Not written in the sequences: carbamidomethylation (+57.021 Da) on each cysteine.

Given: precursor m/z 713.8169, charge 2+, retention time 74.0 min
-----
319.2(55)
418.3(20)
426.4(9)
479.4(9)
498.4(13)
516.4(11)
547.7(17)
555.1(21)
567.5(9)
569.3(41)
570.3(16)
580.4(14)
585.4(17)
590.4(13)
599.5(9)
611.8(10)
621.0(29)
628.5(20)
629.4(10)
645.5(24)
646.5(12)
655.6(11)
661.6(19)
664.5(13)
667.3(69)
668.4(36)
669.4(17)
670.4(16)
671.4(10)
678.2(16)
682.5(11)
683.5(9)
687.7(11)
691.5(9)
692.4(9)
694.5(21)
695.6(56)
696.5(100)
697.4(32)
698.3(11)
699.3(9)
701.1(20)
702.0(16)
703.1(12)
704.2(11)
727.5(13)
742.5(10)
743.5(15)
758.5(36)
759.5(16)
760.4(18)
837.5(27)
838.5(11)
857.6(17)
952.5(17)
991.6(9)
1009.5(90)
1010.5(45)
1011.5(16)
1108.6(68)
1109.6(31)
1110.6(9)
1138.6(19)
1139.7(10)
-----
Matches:
* NGFVGDGISTCN[+0.9840]GK - fairly confident
Modified residues: deamidation on N12
Chemical formula: C58H91N17O23S
Theoretical neutral mass: 1425.6194 Da
Explained intensity: 41%
From protein: Stabilin-1 (STAB1, Q9NY15)
Precursor neutral mass: 1425.619 Da
Residues whose order the peaks leave open: N1-G2, G7-I8, C11-K14
Explained peaks:
| m/z | ion |
|---|---|
| 479.4 | y4 |
| 580.4 | y5 |
| 667.3 | y6 |
| 837.5 | y8 |
| 952.5 | y9 |
| 1009.5 | y10 |
| 1108.6 | y11 |
| 555.1 | y11++ |
| 628.5 | y12++ |
| 418.3 | b4 |
| 590.4 | b6 |
| 760.4 | b8 |
| 742.5 | b8-H2O |
| 319.2 | y3 or b3 |
| 668.4 | y6 13C |
| 838.5 | y8 13C |
| 1010.5 | y10 13C |
| 1109.6 | y11 13C |

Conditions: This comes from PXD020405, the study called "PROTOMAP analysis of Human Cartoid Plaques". Organism: Homo sapiens. 100 µg protein extract separated on 10% SDS-PAGE; each lane cut into 22 bands, in-gel trypsin digestion; label-free LC-MS/MS on LTQ or LTQ Orbitrap Velos. Experimental condition: material: carotid atherosclerotic plaque tissue; clinical group: carotid atherosclerosis; method: SDS-PAGE in-gel tryptic digest, label-free LC-MS/MS; fraction: gel band 4. enzyme=trypsin. Tandem mass spectra were obtained by CID. Expect fragment mass errors of up to 0.5 m/z.